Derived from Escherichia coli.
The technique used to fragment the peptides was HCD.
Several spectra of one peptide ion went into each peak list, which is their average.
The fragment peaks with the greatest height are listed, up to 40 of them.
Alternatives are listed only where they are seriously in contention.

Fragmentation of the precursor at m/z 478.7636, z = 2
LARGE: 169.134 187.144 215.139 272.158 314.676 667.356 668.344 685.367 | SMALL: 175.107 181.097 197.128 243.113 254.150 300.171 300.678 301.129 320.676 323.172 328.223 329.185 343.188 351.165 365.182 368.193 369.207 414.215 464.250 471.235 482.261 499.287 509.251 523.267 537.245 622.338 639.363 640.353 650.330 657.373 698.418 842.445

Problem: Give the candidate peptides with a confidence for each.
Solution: TILWNGPVG 0.99

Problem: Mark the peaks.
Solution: 175.107 y2; 272.158 y3; 329.185 y4; 215.139 b2; 328.223 b3; 685.367 b6; 254.150 y3-H2O; 197.128 b2-H2O; 667.356 b6-H2O; 668.344 b6-NH3; 187.144 a2; 657.373 a6; 300.171 LW internal; 301.129 WN internal; 368.193 NGPV internal; 414.215 LWN internal; 471.235 LWNG internal

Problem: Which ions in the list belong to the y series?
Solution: y2, y3 and y4.

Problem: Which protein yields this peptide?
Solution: Phosphoglycerate kinase (pgk, P0A799), residues 303 to 311.

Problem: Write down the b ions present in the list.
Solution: b2, b3 and b6.

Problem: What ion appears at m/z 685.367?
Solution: The peak at m/z 685.367 comes from b6, that is, the first 6 residues (TILWNG), charge 1+.